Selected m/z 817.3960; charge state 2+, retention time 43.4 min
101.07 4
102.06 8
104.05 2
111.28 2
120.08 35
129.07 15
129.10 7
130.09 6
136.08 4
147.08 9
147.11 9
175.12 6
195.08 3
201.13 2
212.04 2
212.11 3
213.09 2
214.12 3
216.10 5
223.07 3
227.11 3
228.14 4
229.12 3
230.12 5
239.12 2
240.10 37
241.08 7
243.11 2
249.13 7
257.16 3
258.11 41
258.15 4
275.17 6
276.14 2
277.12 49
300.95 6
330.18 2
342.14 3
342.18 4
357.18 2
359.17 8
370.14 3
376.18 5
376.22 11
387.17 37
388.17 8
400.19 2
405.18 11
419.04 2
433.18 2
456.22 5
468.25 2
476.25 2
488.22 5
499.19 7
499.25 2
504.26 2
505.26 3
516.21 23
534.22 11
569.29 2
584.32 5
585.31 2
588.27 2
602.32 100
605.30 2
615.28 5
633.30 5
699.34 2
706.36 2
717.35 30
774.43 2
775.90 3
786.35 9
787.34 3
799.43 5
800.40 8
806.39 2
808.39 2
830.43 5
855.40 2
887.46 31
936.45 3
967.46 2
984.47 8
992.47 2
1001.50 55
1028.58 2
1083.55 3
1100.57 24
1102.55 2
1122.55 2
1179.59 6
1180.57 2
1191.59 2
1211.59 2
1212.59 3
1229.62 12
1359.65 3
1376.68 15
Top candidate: EQFEVNGIDPETQK
Estimated confidence: high, 90%
Mods: none
Molecular formula: C70H108N18O27
Calculated monoisotopic mass: 1632.7631 Da
Intensity explained: 78%
Bond coverage: 12 of 13
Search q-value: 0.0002
Protein's organism: Carnobacterium maltaromaticum
Observed mass: 1632.777 Da
Order not shown by the fragments: E1-Q2
Identified fragments: 101.07 = Imm-Q; 102.06 = a1; 120.08 = Imm-F; 129.10 = y1-H2O; 130.09 = y1-NH3; 147.11 = y1; 201.13 = EV-CO internal; 213.09 = DP internal; 214.12 = VN internal; 227.11 = PE internal; 229.12 = EV internal; 230.12 = a2; 240.10 = b2-H2O; 241.08 = b2-NH3; 249.13 = FE-CO internal; 257.16 = y2-H2O; 258.11 = b2; 258.15 = y2-NH3; 275.17 = y2; 276.14 = QF internal; 277.12 = FE internal; 376.22 = y3; 387.17 = b3-H2O; 400.19 = EVNG internal; 405.18 = b3; 456.22 = PETQ internal; 505.26 = y4; 516.21 = b4-H2O; 534.22 = b4; 584.32 = y5-H2O; 602.32 = y5; 605.30 = a5; 615.28 = b5-H2O; 633.30 = b5; 699.34 = y6-H2O; 717.35 = y6; 786.35 = b7-H2O; 787.34 = b7-NH3; 808.39 = p-H2O 2+; 830.43 = y7; 887.46 = y8; 984.47 = y9-NH3; 1001.50 = y9; 1083.55 = y10-NH3; 1100.57 = y10; 1212.59 = y11-NH3; 1229.62 = y11; 1359.65 = y12-NH3; 1376.68 = y12

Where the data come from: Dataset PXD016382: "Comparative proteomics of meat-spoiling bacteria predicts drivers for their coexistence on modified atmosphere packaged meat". Digest: trypsin. Run on Q Exactive HF-X, fragmented with HCD.